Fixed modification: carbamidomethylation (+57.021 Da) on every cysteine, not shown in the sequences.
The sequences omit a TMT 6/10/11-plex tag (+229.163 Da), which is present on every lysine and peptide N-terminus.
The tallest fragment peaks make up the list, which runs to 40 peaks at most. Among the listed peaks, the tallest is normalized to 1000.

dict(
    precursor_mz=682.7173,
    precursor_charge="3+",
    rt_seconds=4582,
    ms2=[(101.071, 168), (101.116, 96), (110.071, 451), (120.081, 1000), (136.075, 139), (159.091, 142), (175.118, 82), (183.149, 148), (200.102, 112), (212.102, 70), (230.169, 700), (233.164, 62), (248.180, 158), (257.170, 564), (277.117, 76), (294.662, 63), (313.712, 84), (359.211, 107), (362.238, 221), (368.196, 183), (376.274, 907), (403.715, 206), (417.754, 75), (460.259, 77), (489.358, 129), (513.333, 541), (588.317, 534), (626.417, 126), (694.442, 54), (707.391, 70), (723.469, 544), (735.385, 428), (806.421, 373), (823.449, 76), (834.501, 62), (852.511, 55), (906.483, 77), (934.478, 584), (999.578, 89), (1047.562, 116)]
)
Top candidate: ETQFAQIFEPLHK (near certain, 99%)
Calculated mass: 2045.1352 Da
Explained intensity: 84%
Backbone bonds with an ion: 12 of 12
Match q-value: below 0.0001
Protein's organism: Mus musculus
Precursor neutral mass: 2045.130 Da
Order not fixed by the main ion series: none
Ions assigned: 376.274 y(1)+, 513.333 y(2)+, 257.170 y(2)++, 626.417 y(3)+, 313.712 y(3)++, 723.469 y(4)+, 362.238 y(4)++, 852.511 y(5)+, 999.578 y(6)+, 359.211 b(1)+, 460.259 b(2)+, 588.317 b(3)+, 735.385 b(4)+, 806.421 b(5)+, 934.478 b(6)+, 1047.562 b(7)+, 834.501 y(5)-H2O+, 417.754 y(5)-H2O++, 707.391 a(4)+, 906.483 a(6)+, 200.102 internal AQ, 277.117 internal FE, 101.071 imm(Q), 110.071 imm(H), 120.081 imm(F), 230.169 cleaved tag

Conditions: Species: Mus musculus. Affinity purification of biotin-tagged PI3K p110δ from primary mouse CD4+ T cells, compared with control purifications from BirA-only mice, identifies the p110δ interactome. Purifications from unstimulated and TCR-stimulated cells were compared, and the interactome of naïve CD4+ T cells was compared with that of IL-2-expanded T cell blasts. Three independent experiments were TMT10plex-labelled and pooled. Experimental condition: material: CD4+ T cell blasts; extract: streptavidin affinity purification; mixed: p110δ-AviTag vs control pull-down, unstimulated vs TCR-stimulated. The sample was digested using trypsin. MS instrument: Q Exactive Plus | fragmentation: HCD.